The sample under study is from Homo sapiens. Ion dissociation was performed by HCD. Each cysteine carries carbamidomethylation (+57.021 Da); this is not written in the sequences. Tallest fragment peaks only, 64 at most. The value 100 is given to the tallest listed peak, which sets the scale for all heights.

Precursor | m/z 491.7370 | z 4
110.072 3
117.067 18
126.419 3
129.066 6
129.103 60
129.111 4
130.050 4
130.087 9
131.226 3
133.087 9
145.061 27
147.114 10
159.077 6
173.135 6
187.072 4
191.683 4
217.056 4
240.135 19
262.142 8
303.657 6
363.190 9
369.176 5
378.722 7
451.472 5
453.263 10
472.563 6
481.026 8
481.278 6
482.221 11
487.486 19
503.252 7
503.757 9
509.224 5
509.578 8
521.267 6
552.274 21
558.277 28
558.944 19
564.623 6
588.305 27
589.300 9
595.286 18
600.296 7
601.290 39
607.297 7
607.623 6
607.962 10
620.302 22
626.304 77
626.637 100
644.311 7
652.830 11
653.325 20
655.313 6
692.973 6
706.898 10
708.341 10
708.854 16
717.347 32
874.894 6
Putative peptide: SGEEKEEGINREDKTDK
Chance of being right: 99%
Lower-ranked matches: n/a
Modified residues: none
Elemental formula: C78H130N24O35
Precursor error: +3.0 ppm
Backbone bonds with an ion: 11 of 16
Protein: Protein PBDC1 (PBDC1, Q9BVG4)
Residues: 197-213
Measured neutral mass: 1962.919 Da
Residues whose order the peaks leave open: G8-I9, N10-E12, D13-K14
Fragment assignments:
- 147.114: y1+
- 262.142: y2+
- 363.190: y3+
- 303.657: y5++
- 503.252: y8++
- 588.305: y10++
- 652.830: y11++
- 717.347: y12++
- 521.267: y13+++
- 607.297: y15+++
- 626.304: y16+++
- 145.061: b2+
- 129.103: y1-H2O+
- 130.087: y1-NH3+
- 644.311: y11-NH3++
- 708.341: y12-H2O++
- 117.067: a2+
- 487.486: p-NH3++++
- 655.313: p+++
- 503.757: y8++ isotope
- 626.637: y16+++ isotope